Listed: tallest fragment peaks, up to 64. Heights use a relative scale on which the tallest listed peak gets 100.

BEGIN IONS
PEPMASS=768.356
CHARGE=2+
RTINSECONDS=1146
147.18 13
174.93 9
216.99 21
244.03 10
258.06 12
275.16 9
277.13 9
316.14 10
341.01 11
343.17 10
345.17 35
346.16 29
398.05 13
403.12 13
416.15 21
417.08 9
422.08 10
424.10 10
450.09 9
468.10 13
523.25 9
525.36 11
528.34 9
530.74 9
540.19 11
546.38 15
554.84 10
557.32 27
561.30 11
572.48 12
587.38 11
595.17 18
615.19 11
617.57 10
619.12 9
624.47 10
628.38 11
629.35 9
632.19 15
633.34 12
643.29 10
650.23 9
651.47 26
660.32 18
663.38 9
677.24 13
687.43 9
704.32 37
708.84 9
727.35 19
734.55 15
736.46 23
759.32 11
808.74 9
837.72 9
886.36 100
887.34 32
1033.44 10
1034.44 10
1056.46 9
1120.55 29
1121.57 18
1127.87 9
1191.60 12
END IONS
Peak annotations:
* 147.18 = y1
* 216.99 = b2
* 275.16 = y2
* 345.17 = b3
* 346.16 = y3
* 416.15 = b4
* 528.34 = y5-H2O
* 546.38 = y5
* 632.19 = b6-H2O
* 643.29 = y6-NH3
* 650.23 = b6
* 660.32 = y6
* 759.32 = precursor-H2O²⁺
* 886.36 = y8
* 887.34 = y8 isotope
* 1033.44 = y9
* 1120.55 = y10
* 1121.57 = y10 isotope
* 1191.60 = y11
ID: TDQASM[+15.9949]PENTVAQK
Conf.: 99%
Other candidates: none close
PTMs: oxidation on M6; Matched intensity: 43%; Bonds covered: 10 of 13; Protein match: Myosin-10 (MYH10, P35580); Location: 367-380; Specificity: one end was not made by the enzyme; Order taken from the database: T1-D2, P7-E8, T10-V11

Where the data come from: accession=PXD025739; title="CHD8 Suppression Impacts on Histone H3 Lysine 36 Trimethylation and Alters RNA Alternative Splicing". Species sampled: Homo sapiens. Proteolysis: trypsin. Spectra from Orbitrap Fusion, fragmentation method HCD. Low-resolution MS/MS; allow 0.5 m/z on fragment masses.